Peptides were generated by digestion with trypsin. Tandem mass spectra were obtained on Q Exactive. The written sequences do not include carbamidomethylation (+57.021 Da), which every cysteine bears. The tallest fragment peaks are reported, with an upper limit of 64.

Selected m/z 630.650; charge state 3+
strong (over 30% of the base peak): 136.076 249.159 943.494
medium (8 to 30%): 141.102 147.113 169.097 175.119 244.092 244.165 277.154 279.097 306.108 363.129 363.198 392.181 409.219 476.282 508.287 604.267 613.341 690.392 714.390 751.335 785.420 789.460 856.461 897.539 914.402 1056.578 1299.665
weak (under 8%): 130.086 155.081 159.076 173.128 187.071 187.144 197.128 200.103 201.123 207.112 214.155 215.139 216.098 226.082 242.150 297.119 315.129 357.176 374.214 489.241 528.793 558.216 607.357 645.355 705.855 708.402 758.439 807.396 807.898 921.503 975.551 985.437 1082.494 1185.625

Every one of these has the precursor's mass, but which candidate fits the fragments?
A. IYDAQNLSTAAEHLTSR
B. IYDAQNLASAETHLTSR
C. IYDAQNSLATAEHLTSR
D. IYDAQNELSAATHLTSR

Answer: D
Matched b and y ion counts: 9 for A, 10 for B, 9 for C and 15 for D.

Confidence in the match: very high, 99%
Ion assignments:
- 175.119: y1
- 363.198: y3
- 476.282: y4
- 613.341: y5
- 714.390: y6
- 785.420: y7
- 856.461: y8
- 943.494: y9
- 1056.578: y10
- 528.793: y10²⁺
- 1185.625: y11
- 1299.665: y12
- 807.396: y15²⁺
- 277.154: b2
- 392.181: b3
- 705.855: y13-NH3²⁺
- 249.159: a2
- 159.076: SA internal
- 173.128: LS-CO internal
- 187.071: DA internal
- 187.144: LT-CO internal
- 197.128: LT-H2O internal
- 200.103: AQ internal
- 201.123: LS internal
- 215.139: LT internal
- 216.098: NE-CO internal
- 226.082: NE-H2O internal
- 244.092: NE internal
- 279.097: YD internal
- 315.129: DAQ internal
- 357.176: NEL internal
- 136.076: Imm-Y
- 807.898: y15²⁺ 13C